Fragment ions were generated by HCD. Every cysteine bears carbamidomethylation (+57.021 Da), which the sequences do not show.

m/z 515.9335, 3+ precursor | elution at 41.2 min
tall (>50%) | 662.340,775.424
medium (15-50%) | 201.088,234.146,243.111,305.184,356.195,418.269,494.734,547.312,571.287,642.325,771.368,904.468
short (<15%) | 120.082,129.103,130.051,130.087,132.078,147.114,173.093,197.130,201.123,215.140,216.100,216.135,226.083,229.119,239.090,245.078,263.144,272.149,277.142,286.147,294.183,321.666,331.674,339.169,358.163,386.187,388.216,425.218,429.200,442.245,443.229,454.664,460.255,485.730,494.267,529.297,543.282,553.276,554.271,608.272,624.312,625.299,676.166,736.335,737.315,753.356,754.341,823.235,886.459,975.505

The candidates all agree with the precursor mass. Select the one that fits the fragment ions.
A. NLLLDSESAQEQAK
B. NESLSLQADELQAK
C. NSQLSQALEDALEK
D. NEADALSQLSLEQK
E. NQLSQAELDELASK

The peptide is NQLSQAELDELASK (E). b and y ions that find a matching peak: 1 for A, 1 for B, 2 for C, 1 for D and 17 for E.

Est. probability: 0.99
What each peak is: 147.114 (y1); 234.146 (y2); 305.184 (y3); 418.269 (y4); 547.312 (y5); 662.340 (y6); 331.674 (y6++); 775.424 (y7); 388.216 (y7++); 904.468 (y8); 975.505 (y9); 243.111 (b2); 356.195 (b3); 443.229 (b4); 571.287 (b5); 642.325 (b6); 771.368 (b7); 129.103 (y1-H2O); 130.087 (y1-NH3); 216.135 (y2-H2O); 201.123 (y4-NH3++); 529.297 (y5-H2O); 886.459 (y8-H2O); 543.282 (y10-H2O++); 226.083 (b2-NH3); 339.169 (b3-NH3); 425.218 (b4-H2O); 553.276 (b5-H2O); 624.312 (b6-H2O); 625.299 (b6-NH3); 753.356 (b7-H2O); 754.341 (b7-NH3); 173.093 (AE-CO internal); 201.088 (AE internal); 216.100 (SQ internal); 229.119 (LD internal); 245.078 (DE internal); 358.163 (ELD internal); 429.200 (AELD internal)